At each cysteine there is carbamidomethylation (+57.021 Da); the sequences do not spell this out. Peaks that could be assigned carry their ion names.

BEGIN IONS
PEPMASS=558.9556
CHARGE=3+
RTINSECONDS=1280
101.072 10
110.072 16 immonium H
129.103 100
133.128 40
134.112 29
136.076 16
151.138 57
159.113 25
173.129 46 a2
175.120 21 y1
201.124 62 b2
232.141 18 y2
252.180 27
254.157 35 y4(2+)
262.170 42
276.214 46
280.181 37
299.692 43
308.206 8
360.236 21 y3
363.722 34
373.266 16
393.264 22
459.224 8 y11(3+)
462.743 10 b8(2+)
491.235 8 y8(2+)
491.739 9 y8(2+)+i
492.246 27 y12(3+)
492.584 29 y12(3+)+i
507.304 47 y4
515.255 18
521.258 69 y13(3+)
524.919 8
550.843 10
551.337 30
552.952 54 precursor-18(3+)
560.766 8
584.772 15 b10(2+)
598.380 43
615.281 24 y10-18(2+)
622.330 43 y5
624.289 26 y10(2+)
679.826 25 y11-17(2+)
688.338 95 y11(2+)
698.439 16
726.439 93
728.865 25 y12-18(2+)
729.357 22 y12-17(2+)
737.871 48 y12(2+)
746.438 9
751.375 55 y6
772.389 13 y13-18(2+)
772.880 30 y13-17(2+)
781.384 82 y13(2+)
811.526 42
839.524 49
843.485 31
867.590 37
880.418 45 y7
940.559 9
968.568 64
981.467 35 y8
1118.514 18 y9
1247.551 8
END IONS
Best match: LSVKEHTEEDFKGR
Match probability: 99%
Modifications: none | Monoisotopic mass: 1673.8373 Da | Share of listed intensity explained: 51% | Bonds covered: 13 of 13 | From protein: Large ribosomal subunit protein mL48 (MRPL48, Q96GC5) | Residues whose order the peaks leave open: none

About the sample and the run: The sample originates from Homo sapiens. Experimental condition: extract: whole proteome; method: triplex SILAC (light/medium/heavy), basic reversed-phase fractionation, Q Exactive; silac mix: light DMSO, medium lenalidomide 1 uM, heavy lenalidomide 10 uM; fraction: 13. Cleavage enzyme: trypsin. The fragmentation method was HCD.